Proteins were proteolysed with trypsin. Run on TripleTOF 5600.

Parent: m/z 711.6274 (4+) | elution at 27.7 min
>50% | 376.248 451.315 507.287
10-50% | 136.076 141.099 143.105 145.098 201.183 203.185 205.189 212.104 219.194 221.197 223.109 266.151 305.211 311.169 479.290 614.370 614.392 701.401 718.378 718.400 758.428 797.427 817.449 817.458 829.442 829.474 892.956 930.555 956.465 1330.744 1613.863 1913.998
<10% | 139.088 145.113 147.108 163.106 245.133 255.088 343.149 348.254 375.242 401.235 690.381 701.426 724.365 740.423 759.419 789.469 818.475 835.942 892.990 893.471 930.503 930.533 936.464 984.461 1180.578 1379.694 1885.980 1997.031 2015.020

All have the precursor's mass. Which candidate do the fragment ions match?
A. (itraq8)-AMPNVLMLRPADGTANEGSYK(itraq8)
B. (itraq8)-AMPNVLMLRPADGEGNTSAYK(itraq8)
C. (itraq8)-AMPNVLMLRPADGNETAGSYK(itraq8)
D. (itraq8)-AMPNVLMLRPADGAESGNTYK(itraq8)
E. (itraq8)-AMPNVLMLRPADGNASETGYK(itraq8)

It's C: (itraq8)-AMPNVLMLRPADGNETAGSYK(itraq8).

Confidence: 99%
Fragment assignments: 451.315: y1, 614.392: y2, 701.426: y3, 758.428: y4, 829.474: y5, 930.503: y6, 376.248: b1, 507.287: b2, 718.378: b4, 817.458: b5, 930.533: b6, 1330.744: b9, 1613.863: b12, 835.942: b13^2, 892.990: b14^2, 1913.998: b15, 2015.020: b16, 740.423: y4-H2O, 1997.031: b16-H2O, 348.254: a1, 479.290: a2, 1885.980: a15, 212.104: PN internal, 311.169: PNV internal, 136.076: Imm-Y, 305.211: cleaved tag